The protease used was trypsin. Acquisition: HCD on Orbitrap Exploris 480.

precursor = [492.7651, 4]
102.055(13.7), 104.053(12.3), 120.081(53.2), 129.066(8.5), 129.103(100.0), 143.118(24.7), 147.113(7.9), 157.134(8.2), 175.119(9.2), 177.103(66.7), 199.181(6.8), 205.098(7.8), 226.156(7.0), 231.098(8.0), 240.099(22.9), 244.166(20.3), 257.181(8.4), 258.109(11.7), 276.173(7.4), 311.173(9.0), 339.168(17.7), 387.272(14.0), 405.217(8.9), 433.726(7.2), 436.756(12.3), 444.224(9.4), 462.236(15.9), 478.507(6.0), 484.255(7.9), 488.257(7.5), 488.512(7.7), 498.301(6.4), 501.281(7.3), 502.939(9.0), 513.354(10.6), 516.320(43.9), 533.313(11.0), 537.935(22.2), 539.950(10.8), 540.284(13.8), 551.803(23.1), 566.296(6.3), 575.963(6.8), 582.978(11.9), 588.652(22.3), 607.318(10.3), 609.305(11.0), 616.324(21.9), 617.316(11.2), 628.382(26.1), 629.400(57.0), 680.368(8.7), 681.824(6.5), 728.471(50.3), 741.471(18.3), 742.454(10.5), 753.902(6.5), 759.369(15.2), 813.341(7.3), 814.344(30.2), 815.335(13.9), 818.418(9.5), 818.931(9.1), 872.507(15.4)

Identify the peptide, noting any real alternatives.
GFKEFKETEMIDRLPK
Estimated probability: 99%
Lower-ranked matches: none close

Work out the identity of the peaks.
147.113 y1 | 244.166 y2 | 513.354 y4 | 257.181 y4(2+) | 628.382 y5 | 741.471 y6 | 872.507 y7 | 436.756 y7(2+) | 501.281 y8(2+) | 551.803 y9(2+) | 616.324 y10(2+) | 680.368 y11(2+) | 753.902 y12(2+) | 502.939 y12(3+) | 588.652 y14(3+) | 478.507 y15(4+) | 205.098 b2 | 462.236 b4 | 609.305 b5 | 433.726 b7(2+) | 537.935 b13(3+) | 129.103 y1-18 | 226.156 y2-18 | 607.318 y10-18(2+) | 444.224 b4-18 | 177.103 a2 | 488.257 precursor-18(4+) | 488.512 precursor-17(4+) | 231.098 internal ET | 276.173 internal FK | 405.217 internal FKE | 533.313 internal KEFK | 102.055 immonium E | 104.053 immonium M | 120.081 immonium F
Likely interfering peptide: EQVIELVR (2+, m/z 493.29): 175.119 y1 | 258.109 b2 | 387.272 y3 | 516.320 y4 | 629.400 y5 | 728.471 y6